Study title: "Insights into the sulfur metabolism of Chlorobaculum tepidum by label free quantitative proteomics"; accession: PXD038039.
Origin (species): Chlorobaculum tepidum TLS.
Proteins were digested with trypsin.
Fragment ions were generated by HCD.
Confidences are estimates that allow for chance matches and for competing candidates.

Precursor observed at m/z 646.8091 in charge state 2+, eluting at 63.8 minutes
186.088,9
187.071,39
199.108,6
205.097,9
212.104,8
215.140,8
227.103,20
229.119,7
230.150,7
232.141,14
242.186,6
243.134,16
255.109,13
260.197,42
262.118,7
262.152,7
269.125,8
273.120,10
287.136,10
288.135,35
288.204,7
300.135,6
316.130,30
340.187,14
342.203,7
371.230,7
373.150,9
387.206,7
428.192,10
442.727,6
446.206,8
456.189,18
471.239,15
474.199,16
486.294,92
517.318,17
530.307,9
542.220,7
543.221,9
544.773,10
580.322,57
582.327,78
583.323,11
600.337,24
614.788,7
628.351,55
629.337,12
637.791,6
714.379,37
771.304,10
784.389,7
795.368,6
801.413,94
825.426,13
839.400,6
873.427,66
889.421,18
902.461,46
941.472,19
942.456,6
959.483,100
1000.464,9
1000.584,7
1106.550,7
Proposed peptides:
* EGFGTSNNPEIK (0.99)
PTMs: none
Elemental formula: C55H85N15O21
Monoisotopic mass: 1291.6044 Da
Bonds covered: 8 of 11
From protein: DUF2141 domain-containing protein (CT1218, Q8KD37)
Organism: Chlorobaculum tepidum
Observed mass: 1291.604 Da
Order taken from the database: E1-G2, P9-E10, I11-K12
Peak labels: {"b2": 187.071, "int PE-CO": 199.108, "int GF": 205.097, "int NP": 212.104, "int EI-CO": 215.140, "int PE": 227.103, "y2-H2O": 242.186, "int EI": 243.134, "y2": 260.197, "int GFG": 262.118, "b3-H2O": 316.130, "int PEI": 340.187, "y3-H2O": 371.230, "b4-H2O": 373.150, "y8-H2O²⁺": 442.727, "y9-H2O²⁺": 471.239, "b5-H2O": 474.199, "y4": 486.294, "y10-H2O²⁺": 544.773, "y5-H2O": 582.327, "y5": 600.337, "y6": 714.379, "y7-NH3": 784.389, "y7": 801.413, "y8": 902.461, "y9-H2O": 941.472, "y9-NH3": 942.456, "y9": 959.483, "y10": 1106.550}